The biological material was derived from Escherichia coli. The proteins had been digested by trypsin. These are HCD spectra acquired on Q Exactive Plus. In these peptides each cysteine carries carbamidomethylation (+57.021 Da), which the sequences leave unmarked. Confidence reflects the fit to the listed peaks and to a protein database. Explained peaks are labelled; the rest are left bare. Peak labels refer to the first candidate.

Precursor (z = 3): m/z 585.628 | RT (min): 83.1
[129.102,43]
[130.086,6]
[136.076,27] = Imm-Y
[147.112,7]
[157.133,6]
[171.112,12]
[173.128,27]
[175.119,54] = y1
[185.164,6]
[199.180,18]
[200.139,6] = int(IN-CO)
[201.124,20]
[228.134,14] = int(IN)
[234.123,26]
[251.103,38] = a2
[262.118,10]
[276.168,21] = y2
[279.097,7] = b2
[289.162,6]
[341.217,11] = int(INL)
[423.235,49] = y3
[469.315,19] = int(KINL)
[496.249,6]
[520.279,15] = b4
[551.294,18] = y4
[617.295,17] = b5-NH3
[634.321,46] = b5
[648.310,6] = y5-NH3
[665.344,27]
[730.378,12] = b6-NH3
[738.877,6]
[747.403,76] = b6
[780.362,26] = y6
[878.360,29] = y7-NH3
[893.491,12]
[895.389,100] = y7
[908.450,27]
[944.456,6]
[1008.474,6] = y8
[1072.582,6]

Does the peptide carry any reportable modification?
Nope.

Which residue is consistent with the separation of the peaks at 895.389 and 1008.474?
Difference 113.085, in line with leucine or isoleucine (L/I) (residue mass 113.084).

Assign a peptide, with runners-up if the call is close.
1. DYKINLLDDNQFTR (prob. 99%)